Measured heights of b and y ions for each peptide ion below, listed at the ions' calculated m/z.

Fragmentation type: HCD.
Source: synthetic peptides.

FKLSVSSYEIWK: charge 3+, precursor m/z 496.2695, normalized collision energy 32
147.113; 41 (y1)
276.171; 16 (b2)
331.697; 5 (b6 2+)
333.192; 100 (y2)
369.695; 9 (y5 2+)
389.255; 10 (b3)
446.276; 45 (y3)
456.727; 2 (y7 2+)
476.287; 22 (b4)
575.319; 72 (y4)
662.387; 8 (b6)
670.366; 5 (y11 2+)
738.382; 58 (y5)
749.419; 11 (b7)
825.414; 50 (y6)
912.446; 34 (y7)
1041.525; 2 (b9)

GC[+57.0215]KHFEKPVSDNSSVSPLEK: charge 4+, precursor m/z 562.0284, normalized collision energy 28
147.113; 12 (y1)
243.650; 6 (y4 2+)
276.155; 6 (y2)
287.166; 6 (y5 2+)
336.700; 3 (y6 2+)
423.732; 5 (y8 2+)
429.205; 8 (b11 3+)
467.219; 7 (b12 3+)
486.292; 27 (y4)
496.230; 6 (b13 3+)
525.240; 12 (b14 3+)
538.267; 5 (y10 2+)
573.324; 61 (y5)
585.790; 9 (b10 2+)
587.274; 4 (b16 3+)
633.986; 100 (y17 3+)
643.303; 10 (b11 2+)
672.393; 40 (y6)
700.325; 20 (b12 2+)
700.334; 20 (b19 3+)
743.841; 16 (b13 2+)
759.425; 27 (y7)
787.357; 21 (b14 2+)
836.891; 6 (b15 2+)
846.457; 8 (y8)
880.407; 6 (b16 2+)
881.947; 5 (y16 2+)

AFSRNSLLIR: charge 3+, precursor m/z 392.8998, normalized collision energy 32
175.119; 29 (y1)
201.147; 1 (y3 2+)
219.113; 4 (b2)
288.203; 14 (y2)
401.287; 37 (y3)
436.277; 3 (y7 2+)
462.246; 5 (b4)
479.793; 100 (y8 2+)
514.371; 6 (y4)
553.327; 44 (y9 2+)
576.289; 2 (b5)
601.403; 5 (y5)
663.321; 8 (b6)
715.446; 11 (y6)
776.405; 2 (b7)

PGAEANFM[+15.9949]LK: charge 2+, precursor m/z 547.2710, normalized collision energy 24
147.113; 20 (y1)
155.081; 54 (b2)
226.119; 48 (b3)
260.197; 16 (y2)
355.161; 53 (b4)
407.232; 12 (y3)
426.198; 20 (b5)
470.234; 5 (y8 2+)
498.745; 2 (y9 2+)
540.241; 9 (b6)
554.301; 22 (y4)
668.344; 37 (y5)
687.310; 8 (b7)
739.381; 69 (y6)
834.345; 12 (b8)
868.423; 41 (y7)
939.460; 54 (y8)
947.429; 14 (b9)
996.482; 100 (y9)

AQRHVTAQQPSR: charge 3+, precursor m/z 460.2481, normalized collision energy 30
175.119; 14 (y1)
247.135; 19 (b4 2+)
296.669; 25 (b5 2+)
347.193; 26 (b6 2+)
356.204; 22 (b3)
359.204; 100 (y3)
382.712; 23 (b7 2+)
446.741; 31 (b8 2+)
487.262; 46 (y4)
493.263; 86 (b4)
590.321; 18 (y10 2+)
592.331; 20 (b5)
615.321; 23 (y5)
686.358; 28 (y6)
787.406; 29 (y7)

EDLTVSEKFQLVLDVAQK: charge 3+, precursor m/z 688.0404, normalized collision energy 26
147.113; 14 (y1)
245.077; 32 (b2)
337.198; 4 (y6 2+)
346.208; 4 (y3)
358.161; 13 (b3)
445.277; 13 (y4)
459.209; 3 (b4)
558.277; 16 (b5)
560.304; 27 (y5)
589.290; 5 (b10 2+)
645.832; 6 (b11 2+)
673.388; 55 (y6)
709.406; 13 (y12 2+)
752.922; 100 (y13 2+)
772.456; 26 (y7)
802.456; 76 (y14 2+)
852.980; 58 (y15 2+)
885.540; 16 (y8)
902.447; 5 (b8)
909.522; 22 (y16 2+)
1013.599; 5 (y9)
1177.573; 4 (b10)

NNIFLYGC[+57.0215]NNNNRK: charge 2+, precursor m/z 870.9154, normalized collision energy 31
147.113; 8 (y1)
229.093; 100 (b2)
342.177; 80 (b3)
489.246; 36 (b4)
570.254; 10 (y9 2+)
602.330; 14 (b5)
626.796; 8 (y10 2+)
700.330; 22 (y11 2+)
756.872; 20 (y12 2+)
759.386; 9 (y6)
813.894; 8 (y13 2+)
919.416; 15 (y7)
976.438; 80 (y8)
1139.501; 86 (y9)
1252.585; 53 (y10)
1399.654; 55 (y11)